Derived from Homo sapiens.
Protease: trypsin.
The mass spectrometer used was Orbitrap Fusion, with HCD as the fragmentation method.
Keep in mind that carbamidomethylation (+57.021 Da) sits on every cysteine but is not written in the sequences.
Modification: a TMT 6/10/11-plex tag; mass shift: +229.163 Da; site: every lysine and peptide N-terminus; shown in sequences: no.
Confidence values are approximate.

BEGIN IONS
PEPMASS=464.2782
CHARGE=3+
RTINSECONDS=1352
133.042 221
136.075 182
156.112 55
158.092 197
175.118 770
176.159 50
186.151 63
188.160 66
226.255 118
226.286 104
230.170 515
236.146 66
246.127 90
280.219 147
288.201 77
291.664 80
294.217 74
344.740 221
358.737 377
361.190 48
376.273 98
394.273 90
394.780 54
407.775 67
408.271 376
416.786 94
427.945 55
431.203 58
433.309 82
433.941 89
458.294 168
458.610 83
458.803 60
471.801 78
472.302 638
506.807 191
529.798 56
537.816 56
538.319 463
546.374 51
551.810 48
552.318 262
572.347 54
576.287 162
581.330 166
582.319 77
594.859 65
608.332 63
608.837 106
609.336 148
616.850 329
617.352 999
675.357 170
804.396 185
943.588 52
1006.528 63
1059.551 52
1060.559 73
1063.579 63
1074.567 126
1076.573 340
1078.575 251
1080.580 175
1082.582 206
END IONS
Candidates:
- KEVQCLR 0.99
Matched intensity: 40%
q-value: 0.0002
Organism: Homo sapiens
Neutral mass: 1389.813 Da
Ion assignments:
175.118  y1
288.201  y2
576.287  y4
675.357  y5
804.396  y6
294.217  b1++
358.737  b2++
408.271  b3++
943.588  b4
472.302  b4++
552.318  b5++
158.092  y1-NH3
431.203  y3-NH3
458.610  precursor-NH3+++
133.042  imm(C(cam))
230.170  intact tag